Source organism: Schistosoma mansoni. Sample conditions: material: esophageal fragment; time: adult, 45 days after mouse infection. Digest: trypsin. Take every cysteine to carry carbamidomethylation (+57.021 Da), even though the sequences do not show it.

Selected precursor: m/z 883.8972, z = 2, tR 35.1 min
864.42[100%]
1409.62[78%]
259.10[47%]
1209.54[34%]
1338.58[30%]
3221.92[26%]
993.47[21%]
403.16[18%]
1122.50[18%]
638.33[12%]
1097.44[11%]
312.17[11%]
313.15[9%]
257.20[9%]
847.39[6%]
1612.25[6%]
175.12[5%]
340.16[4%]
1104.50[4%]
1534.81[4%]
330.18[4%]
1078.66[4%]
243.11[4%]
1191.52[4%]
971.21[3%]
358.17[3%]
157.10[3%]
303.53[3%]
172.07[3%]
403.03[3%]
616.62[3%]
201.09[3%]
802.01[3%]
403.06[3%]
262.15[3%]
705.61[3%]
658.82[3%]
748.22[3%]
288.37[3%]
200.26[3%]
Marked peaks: internal-GV 157.10, internal-NG 172.07, y1 175.12, internal-AE 201.09, b3 259.10, a4 330.18, b4-H2O 340.16, b4 358.17, y5 638.33, y7-NH3 847.39, y7 864.42, y8 993.47, y9-H2O 1104.50, y9 1122.50, y10-H2O 1191.52, y10 1209.54, y11 1338.58, y12 1409.62
Peptide matches:
* SNGVAESEEPETFTNR (99%)
Modified residues: none
Mass error: +2.5 ppm
Explained intensity: 74%
Cleavages seen: 9 of 15
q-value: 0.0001
Stretches of unproven order: S1-G3, P10-E11, T12-N15